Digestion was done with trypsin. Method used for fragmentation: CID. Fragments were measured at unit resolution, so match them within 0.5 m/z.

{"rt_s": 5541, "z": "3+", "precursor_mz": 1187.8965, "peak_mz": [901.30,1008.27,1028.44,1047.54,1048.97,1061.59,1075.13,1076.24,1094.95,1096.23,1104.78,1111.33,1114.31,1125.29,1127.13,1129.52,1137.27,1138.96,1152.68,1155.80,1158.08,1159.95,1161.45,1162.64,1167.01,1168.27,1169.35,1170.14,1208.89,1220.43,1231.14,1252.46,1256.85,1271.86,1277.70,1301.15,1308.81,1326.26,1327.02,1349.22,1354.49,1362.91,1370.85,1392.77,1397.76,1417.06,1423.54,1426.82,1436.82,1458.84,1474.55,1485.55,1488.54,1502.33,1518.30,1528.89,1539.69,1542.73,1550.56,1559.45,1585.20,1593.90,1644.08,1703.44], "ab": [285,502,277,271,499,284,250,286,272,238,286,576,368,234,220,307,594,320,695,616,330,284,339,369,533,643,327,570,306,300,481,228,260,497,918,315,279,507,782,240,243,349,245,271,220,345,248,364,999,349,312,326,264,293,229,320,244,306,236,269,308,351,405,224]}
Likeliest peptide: TYLQALPYFDRLDYVSMMCNEQAYSIAVEK
ID confidence: 0.60
Not ruled out: TYLQALPYFDRLDYVSMMCNEQAYSLAVEK (0.10)
The sequence fits with Ile and with Leu.
Ions assigned under the best match: y24++ 1436.82 | b21++ 1277.70 | b28++ 1644.08 | b24++ 1458.84 | y13 1485.55 | y26++ 1528.89 | b25++ 1502.33 | b18++ 1104.78 | y12 1354.49